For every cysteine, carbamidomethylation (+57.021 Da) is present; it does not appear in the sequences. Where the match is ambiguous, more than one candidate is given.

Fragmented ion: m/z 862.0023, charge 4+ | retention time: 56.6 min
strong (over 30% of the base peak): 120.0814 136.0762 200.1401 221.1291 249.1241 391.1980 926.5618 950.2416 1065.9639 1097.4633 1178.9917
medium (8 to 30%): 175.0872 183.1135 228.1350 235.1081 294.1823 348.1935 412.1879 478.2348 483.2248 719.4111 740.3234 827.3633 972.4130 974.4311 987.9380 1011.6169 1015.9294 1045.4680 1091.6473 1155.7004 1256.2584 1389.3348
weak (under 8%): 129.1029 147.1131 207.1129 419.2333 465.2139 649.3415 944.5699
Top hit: TFYALAPVATVKYTKSLINKLRFVPQSLFK with an M+1 precursor (0.90)
Modified residues: none
Observed mass: 3443.980 Da (M+1 peak)
Annotated peaks: imm(F) = 120.0814, y1-H2O = 129.1029, imm(Y) = 136.0762, y1 = 147.1131, int. IN-CO = 200.1401, int. YA-CO = 207.1129, a2 = 221.1291, int. IN = 228.1350, int. YA = 235.1081, b2 = 249.1241, y2 = 294.1823, int. YAL = 348.1935, b3 = 412.1879, int. YALA = 419.2333, b4-H2O = 465.2139, b4 = 483.2248, b6-H2O = 649.3415, y6 = 719.4111, y24³⁺ = 926.5618, y25³⁺ = 950.2416, y26³⁺ = 987.9380, y27³⁺ = 1011.6169, y28³⁺ = 1065.9639, y18²⁺ = 1091.6473, y19²⁺ = 1155.7004, y24²⁺ = 1389.3348

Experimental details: Sample from Homo sapiens. Proteins were cut into peptides with trypsin. How were the ions fragmented? By HCD.